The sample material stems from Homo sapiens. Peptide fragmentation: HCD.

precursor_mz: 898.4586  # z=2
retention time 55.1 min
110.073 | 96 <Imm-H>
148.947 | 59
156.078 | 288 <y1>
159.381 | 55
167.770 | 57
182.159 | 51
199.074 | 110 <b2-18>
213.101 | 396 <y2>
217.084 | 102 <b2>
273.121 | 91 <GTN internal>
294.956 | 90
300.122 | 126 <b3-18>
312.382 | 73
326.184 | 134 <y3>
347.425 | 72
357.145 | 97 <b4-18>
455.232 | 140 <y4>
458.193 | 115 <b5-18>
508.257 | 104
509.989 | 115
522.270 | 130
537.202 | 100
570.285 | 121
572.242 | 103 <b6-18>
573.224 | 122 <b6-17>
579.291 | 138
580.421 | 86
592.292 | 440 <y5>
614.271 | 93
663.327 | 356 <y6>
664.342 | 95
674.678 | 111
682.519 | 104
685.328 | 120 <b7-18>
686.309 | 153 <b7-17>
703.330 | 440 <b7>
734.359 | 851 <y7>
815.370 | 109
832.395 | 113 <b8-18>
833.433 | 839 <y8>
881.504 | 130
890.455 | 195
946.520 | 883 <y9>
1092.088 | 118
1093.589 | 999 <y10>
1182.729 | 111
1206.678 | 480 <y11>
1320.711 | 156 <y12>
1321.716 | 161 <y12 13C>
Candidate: DTTGTNLFLVAAHEIGH (firm, 99%)
PTMs: none
Monoisotopic mass: 1794.8901 Da
Precursor error: +7.0 ppm
Intensity explained: 77%
Species: Homo sapiens
Order not shown by the fragments: D1-T2, T3-T5